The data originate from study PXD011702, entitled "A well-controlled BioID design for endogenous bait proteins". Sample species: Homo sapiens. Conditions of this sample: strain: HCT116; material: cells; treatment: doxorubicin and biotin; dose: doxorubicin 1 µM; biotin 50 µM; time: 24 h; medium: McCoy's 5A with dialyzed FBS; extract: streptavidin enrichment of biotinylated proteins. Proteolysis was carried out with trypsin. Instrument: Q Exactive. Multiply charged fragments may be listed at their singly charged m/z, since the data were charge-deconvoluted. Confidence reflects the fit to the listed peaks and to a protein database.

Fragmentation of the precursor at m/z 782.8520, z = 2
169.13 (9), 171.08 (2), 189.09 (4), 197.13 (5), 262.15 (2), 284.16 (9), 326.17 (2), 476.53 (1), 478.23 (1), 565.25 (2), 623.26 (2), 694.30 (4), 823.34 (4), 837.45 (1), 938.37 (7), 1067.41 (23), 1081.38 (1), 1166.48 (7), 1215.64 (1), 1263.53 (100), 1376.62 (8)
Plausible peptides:
1) STLPVEDEESSESR (99%)
Mods: none | Calculated mass: 1563.6900 Da | Precursor mass error: -0.4 ppm | Cleavages seen: 10 of 13 | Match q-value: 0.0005 | Measured neutral mass: 1563.689 Da | Peptide ends: one end was not made by the enzyme | Order not fixed by the main ion series: S1-T2, S11-E12, S13-R14
Assignments: 1263.53: y11; 1067.41: y9; 284.16: b3-H2O; 169.13: PV-CO internal; 1376.62: y12; 938.37: y8; 1166.48: y10; 197.13: PV internal; 823.34: y7; 694.30: y6; 189.09: b2; 326.17: PVE internal; 623.26: y11-H2O++; 565.25: y5; 171.08: b2-H2O; 262.15: y2; 478.23: y4